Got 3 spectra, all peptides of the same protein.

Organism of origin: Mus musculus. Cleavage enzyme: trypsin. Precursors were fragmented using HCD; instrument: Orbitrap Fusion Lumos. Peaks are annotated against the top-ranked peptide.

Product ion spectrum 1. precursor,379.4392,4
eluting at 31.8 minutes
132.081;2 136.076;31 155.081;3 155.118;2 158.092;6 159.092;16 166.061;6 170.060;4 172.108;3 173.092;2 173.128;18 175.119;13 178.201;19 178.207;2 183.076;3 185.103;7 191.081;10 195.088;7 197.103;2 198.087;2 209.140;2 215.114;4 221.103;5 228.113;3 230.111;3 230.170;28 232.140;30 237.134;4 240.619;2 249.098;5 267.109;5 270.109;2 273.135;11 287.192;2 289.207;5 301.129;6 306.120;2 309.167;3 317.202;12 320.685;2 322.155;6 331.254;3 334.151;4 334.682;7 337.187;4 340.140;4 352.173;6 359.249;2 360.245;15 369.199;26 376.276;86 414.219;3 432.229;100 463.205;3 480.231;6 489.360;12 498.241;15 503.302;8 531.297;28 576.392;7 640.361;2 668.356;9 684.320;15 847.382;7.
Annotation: y1 = 175.119 | y2 = 232.140 | y3 = 369.199 | y3²⁺ = 185.103 | y4 = 498.241 | y5 = 684.320 | y6 = 847.382 | b1 = 317.202 | b2 = 432.229 | b3 = 531.297 | b4 = 668.356 | b4²⁺ = 334.682 | y1-NH3 = 158.092 | y2-NH3 = 215.114 | y3-NH3 = 352.173 | y4-H2O = 480.231 | y4-H2O²⁺ = 240.619 | y5-NH3²⁺ = 334.151 | b2-H2O = 414.219 | a1 = 289.207 | a3 = 503.302 | a4 = 640.361 | internal HG = 195.088 | internal VH-CO = 209.140 | internal VH = 237.134 | internal EH-H2O = 249.098 | internal EH = 267.109 | internal HY-CO = 273.135 | internal HY = 301.129 | imm Y = 136.076 | imm W = 159.092 | intact tag = 230.170
Shortlist:
  (tmt)-SDVHYWEHGR	near certain

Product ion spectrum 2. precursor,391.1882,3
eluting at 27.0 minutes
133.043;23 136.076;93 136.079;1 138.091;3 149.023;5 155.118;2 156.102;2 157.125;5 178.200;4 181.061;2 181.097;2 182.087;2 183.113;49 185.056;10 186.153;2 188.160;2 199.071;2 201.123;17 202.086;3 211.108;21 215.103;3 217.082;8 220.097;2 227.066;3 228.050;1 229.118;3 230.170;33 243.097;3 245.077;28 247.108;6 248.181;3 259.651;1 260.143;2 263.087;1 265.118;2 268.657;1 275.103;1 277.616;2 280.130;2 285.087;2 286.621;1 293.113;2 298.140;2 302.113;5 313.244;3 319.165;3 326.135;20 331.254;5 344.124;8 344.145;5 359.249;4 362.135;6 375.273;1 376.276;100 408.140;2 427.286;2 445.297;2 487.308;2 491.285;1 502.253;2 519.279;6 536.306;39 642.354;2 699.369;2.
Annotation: y1 = 376.276 | y2 = 536.306 | y2²⁺ = 268.657 | y3 = 699.369 | b2 = 229.118 | b3 = 344.145 | y1-NH3 = 359.249 | y2-NH3 = 519.279 | y2-NH3²⁺ = 260.143 | b2-H2O = 211.108 | b3-H2O = 326.135 | a2 = 201.123 | internal VD = 215.103 | internal DE-CO = 217.082 | internal DE-H2O = 227.066 | internal DE = 245.077 | internal EY-CO = 265.118 | internal EY-H2O = 275.103 | internal EY = 293.113 | internal DEY = 408.140 | imm C(cam) = 133.043 | imm Y = 136.076 | intact tag = 230.170
Shortlist:
  EVDEYC(cam)K(tmt)	very likely

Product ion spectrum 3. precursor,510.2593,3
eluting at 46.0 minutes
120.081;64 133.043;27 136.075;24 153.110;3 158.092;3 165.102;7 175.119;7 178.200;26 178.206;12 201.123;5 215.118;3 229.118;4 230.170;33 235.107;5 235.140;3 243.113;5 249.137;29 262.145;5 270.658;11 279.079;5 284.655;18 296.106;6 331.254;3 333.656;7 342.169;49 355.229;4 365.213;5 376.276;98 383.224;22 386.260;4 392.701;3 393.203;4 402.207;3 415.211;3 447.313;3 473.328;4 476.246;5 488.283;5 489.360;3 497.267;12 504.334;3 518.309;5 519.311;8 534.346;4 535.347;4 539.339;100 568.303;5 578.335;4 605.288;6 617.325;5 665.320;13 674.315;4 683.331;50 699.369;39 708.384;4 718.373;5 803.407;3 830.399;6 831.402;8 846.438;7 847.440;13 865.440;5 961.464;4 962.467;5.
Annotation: y1 = 376.276 | y2 = 539.339 | y3 = 699.369 | y4 = 846.438 | y5 = 961.464 | b1 = 383.224 | b2 = 497.267 | b2²⁺ = 249.137 | b3 = 568.303 | b3²⁺ = 284.655 | b4 = 683.331 | b4²⁺ = 342.169 | b5 = 830.399 | y4-NH3²⁺ = 415.211 | b4-H2O = 665.320 | b4-NH3²⁺ = 333.656 | a1 = 355.229 | imm F = 120.081 | imm C(cam) = 133.043 | imm Y = 136.075 | intact tag = 230.170
Shortlist:
  (tmt)-H(ox)NADFC(cam)YK(tmt)	very likely

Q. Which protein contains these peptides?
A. Sorbitol dehydrogenase (Sord, Q64442).

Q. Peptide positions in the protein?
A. SDVHYWEHGR (47-56), EVDEYCK (101-107), HNADFCYK (135-142).

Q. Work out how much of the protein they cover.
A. Residues covered: 25; residues in the protein: 357; coverage: 7%.